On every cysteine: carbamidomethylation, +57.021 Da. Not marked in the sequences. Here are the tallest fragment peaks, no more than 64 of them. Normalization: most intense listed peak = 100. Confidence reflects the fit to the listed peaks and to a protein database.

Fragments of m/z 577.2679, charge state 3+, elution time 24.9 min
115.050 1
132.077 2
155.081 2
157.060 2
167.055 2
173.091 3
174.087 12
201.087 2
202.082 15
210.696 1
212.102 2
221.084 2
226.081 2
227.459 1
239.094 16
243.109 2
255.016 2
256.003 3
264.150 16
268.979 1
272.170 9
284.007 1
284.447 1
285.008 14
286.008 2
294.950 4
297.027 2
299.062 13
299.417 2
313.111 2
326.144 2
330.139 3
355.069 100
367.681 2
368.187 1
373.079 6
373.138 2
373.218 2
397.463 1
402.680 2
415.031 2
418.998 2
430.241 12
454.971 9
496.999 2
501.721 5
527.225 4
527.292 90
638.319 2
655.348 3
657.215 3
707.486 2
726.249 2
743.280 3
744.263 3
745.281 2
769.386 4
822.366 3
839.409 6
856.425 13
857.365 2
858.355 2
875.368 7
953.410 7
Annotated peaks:
- y_2 +PR, 272.170
- y_3 +T, 373.218
- y_4 +G, 430.241
- y_5 +P, 527.292
- y_5++, 264.150
- y_6 +Q, 655.348
- y_7 +N, 769.386
- y_8 +S, 856.425
- b_2 +NS, 202.082
- b_5 +PNN, 527.225
- y_6-NH3, 638.319
- y_8-NH3, 839.409
- b_7-H2O, 743.280
- b_7-NH3, 744.263
- a_2, 174.087
- internal PG, 155.081
- internal PN, 212.102
- internal NQ, 243.109
- internal PNN, 326.144
- internal SNQ, 330.139
Potential peptides:
1. NSPNNM[Oxidation]SLSNQPGTPR 99%
Modified residues: oxidation on M6
Theoretical neutral mass: 1728.7849 Da
Explained intensity: 45%
Taxon: Homo sapiens

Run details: The sample derives from Homo sapiens. Proteolytic enzyme: trypsin. Method used for fragmentation: HCD.